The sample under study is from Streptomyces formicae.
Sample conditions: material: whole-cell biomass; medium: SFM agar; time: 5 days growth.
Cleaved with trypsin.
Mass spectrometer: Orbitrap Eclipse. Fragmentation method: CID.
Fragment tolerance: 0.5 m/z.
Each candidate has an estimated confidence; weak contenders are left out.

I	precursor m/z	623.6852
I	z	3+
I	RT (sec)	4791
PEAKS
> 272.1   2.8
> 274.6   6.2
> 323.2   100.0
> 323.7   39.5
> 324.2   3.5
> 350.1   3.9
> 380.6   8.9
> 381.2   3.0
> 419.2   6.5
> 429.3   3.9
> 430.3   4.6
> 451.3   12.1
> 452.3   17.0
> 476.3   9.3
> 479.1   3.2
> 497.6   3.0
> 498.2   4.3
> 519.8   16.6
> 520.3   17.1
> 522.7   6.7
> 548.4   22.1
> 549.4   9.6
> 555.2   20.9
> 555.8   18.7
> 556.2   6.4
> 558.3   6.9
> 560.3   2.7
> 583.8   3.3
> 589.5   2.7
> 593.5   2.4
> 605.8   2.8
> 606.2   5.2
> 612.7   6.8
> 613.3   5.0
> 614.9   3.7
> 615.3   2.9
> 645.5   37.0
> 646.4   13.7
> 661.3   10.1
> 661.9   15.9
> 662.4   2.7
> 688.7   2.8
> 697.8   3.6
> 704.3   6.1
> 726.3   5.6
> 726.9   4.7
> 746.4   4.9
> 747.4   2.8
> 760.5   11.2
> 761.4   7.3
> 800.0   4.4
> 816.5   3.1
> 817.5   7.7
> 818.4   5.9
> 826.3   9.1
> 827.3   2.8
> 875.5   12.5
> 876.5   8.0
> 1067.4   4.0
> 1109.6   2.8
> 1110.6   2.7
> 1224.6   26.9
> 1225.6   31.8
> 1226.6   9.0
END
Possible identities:
1. [+304.2071]-LAAWEYADPPK[+304.2071] (near certain, 99%)
Molecular formula: C76[13C]14H135N15[15N]4O23
Theoretical neutral mass: 1868.0329 Da
Precursor error: +0.4 ppm
Share of listed intensity explained: 51%
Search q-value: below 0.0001
Source protein: Alpha/beta hydrolase fold (KY5_3572, A0A291Q9W6)
Position in protein: 15-25
Residues the ladder does not order: A2-W4
Assignments: [(451.3, "y1"), (548.4, "y2"), (274.6, "y2 2+"), (645.5, "y3"), (323.2, "y3 2+"), (760.5, "y4"), (380.6, "y4 2+"), (726.3, "y10 2+"), (746.4, "b4"), (875.5, "b5"), (520.3, "b6 2+"), (1109.6, "b7"), (555.2, "b7 2+"), (1224.6, "b8"), (661.3, "b9 2+"), (429.3, "b5-H2O 2+"), (549.4, "y2 iso1"), (646.4, "y3 iso1"), (747.4, "b4 iso1"), (876.5, "b5 iso1")]